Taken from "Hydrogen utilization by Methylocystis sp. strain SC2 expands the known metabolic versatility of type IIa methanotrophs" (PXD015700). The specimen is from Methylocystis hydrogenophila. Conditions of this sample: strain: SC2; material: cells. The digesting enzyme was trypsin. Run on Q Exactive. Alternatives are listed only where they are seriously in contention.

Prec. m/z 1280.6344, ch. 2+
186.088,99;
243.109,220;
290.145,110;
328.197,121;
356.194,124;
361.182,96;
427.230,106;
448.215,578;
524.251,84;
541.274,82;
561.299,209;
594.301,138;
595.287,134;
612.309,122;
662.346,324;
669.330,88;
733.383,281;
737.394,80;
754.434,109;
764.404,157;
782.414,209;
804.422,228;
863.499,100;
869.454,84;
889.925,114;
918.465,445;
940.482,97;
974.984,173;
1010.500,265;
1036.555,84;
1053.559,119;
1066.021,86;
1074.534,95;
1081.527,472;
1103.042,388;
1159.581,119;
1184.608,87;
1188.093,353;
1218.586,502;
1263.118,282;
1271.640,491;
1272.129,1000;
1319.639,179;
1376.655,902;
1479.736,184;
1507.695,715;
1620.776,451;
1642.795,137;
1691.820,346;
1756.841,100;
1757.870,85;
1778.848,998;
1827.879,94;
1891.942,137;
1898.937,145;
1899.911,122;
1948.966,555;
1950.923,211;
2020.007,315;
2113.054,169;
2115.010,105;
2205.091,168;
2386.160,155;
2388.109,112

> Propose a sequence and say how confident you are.
  GQGIGQAGISALMGTHYNAATISADR | almost certain

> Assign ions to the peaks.
mz,ion
290.145,y2
361.182,y3
448.215,y4
561.299,y5
662.346,y6
733.383,y7
804.422,y8
918.465,y9
1081.527,y10
1218.586,y11
1319.639,y12
1376.655,y13
1507.695,y14
1620.776,y15
1691.820,y16
1778.848,y17
889.925,y17^2
1891.942,y18
1948.966,y19
974.984,y19^2
2020.007,y20
1010.500,y20^2
1074.534,y21^2
2205.091,y22
1103.042,y22^2
1159.581,y23^2
1188.093,y24^2
186.088,b2
243.109,b3
356.194,b4
541.274,b6
612.309,b7
669.330,b8
782.414,b9
869.454,b10
940.482,b11
1053.559,b12
1184.608,b13
1479.736,b16
1642.795,b17
1756.841,b18
1827.879,b19
1898.937,b20
2113.054,b22
2386.160,b25
1066.021,y21-NH3^2
524.251,b6-NH3
594.301,b7-H2O
595.287,b7-NH3
764.404,b9-H2O
1036.555,b12-NH3
328.197,a4
1271.640,prec-H2O^2
1272.129,prec-NH3^2

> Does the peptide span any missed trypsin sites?
No, none.

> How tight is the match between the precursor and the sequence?
Calculation gives m/z 1280.6323, hence an error of +1.7 ppm.

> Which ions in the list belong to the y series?
y2, y3, y4, y5, y6, y7, y8, y9, y10, y11, y12, y13, y14, y15, y16, y17, y18, y19, y20, y21, y22, y23 and y24.

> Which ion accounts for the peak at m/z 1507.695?
The ion at m/z 1507.695 is y14, corresponding to the last 14 residues (MGTHYNAATISADR), charge 1+.